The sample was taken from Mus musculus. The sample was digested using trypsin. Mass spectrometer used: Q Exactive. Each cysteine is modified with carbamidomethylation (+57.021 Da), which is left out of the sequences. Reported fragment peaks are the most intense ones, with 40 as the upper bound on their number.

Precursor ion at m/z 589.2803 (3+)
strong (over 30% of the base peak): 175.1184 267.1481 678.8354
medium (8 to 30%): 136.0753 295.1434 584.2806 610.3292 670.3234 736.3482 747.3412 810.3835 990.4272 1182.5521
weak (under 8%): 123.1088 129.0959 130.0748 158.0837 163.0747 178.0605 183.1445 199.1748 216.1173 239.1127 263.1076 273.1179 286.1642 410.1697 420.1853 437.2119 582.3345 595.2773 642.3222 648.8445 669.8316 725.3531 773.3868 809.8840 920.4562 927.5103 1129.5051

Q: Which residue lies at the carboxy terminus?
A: Arginine (R).

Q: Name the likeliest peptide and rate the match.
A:
* FFDPLRNEYFFDR (0.99)

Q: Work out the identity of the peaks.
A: y1 (175.1184), y3 (437.2119), y4 (584.2806), y5 (747.3412), y7 (990.4272), y10²⁺ (678.8354), y11²⁺ (736.3482), y12²⁺ (809.8840), b2 (295.1434), b3 (410.1697), b9 (1182.5521), y2-NH3 (273.1179), y3-NH3 (420.1853), y8-NH3 (1129.5051), y10-H2O²⁺ (669.8316), y10-NH3²⁺ (670.3234), a2 (267.1481), internal PLRNE (610.3292), internal PLRNEY (773.3868), immonium Y (136.0753), y12²⁺+i (810.3835)

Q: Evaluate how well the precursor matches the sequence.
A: The expected m/z is 589.2826, making the error -3.9 ppm.

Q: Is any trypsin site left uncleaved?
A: 1 found, after R6.